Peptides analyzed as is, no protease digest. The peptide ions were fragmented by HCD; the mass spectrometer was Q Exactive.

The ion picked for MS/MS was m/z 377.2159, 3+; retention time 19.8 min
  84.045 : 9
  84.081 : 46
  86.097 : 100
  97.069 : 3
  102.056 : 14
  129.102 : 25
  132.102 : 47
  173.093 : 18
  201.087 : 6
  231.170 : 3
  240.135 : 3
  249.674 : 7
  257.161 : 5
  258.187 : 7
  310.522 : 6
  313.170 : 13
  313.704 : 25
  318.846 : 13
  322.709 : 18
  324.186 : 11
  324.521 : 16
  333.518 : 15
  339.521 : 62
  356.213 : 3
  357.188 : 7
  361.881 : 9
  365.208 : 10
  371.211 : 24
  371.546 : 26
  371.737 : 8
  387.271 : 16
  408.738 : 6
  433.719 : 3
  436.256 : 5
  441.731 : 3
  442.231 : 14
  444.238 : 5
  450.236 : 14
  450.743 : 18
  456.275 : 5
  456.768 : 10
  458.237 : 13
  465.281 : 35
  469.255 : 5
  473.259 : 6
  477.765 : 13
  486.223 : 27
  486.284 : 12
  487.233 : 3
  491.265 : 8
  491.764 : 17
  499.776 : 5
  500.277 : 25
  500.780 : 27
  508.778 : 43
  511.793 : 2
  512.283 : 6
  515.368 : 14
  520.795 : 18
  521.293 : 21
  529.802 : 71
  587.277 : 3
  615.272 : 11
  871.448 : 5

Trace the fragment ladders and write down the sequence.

The 3+ precursor ion, m/z 377.2159, has neutral mass 1128.626 Da.

For the y series, read from the C-terminus and start from water plus a proton (19.018):
y1 132.102: +113.084 = L/I
y2 231.170: +99.068 = V
y3 387.271: +156.101 = R
y4 515.368: +128.097 = K
Interval from the last y ion to the full peptide (MH+): 614.27 = a gap, not read here

b ions read from the N-terminal end; the starting point is a proton (1.007):
b2 201.087: +200.080 = possibly A + E, or C + P (order not shown)
b3 357.188: +156.101 = R
b5 615.272: +258.084 = perhaps E + E

Reading, N- to C-terminus: <200.080>R<258.084>KRVL (unresolved stretches are given as masses). Mass does not tell L from I, so L stands for either.

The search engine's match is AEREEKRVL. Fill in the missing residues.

The gap of 200.080 is AE, calculated 200.080.
The gap of 258.084 is EE, calculated 258.085.
The peptide's calculated mass is 1128.625 Da.

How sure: very strong, 99%
Interpreted peaks: immonium E-H2O (84.045), immonium K-NH3 (84.081), immonium L/I (86.097), immonium E (102.056), y1 (132.102), a2 (173.093), b2 (201.087), y2 (231.170), y4-NH3 2+ (249.674), y4 2+ (258.187), y7 3+ (310.522), y5-H2O 2+ (313.704), y5 2+ (322.709), b3 (357.188), prec-H2O 3+ (371.211), prec-H2O 3+ iso1 (371.546), y3 (387.271), b7 2+ (450.236), y7-H2O 2+ (456.275), y7-NH3 2+ (456.768), y7 2+ (465.281), b8-NH3 2+ (491.265), b8 2+ (499.776), y4 (515.368), y8-H2O 2+ (520.795), y8-NH3 2+ (521.293), y8 2+ (529.802), a5 (587.277), b5 (615.272)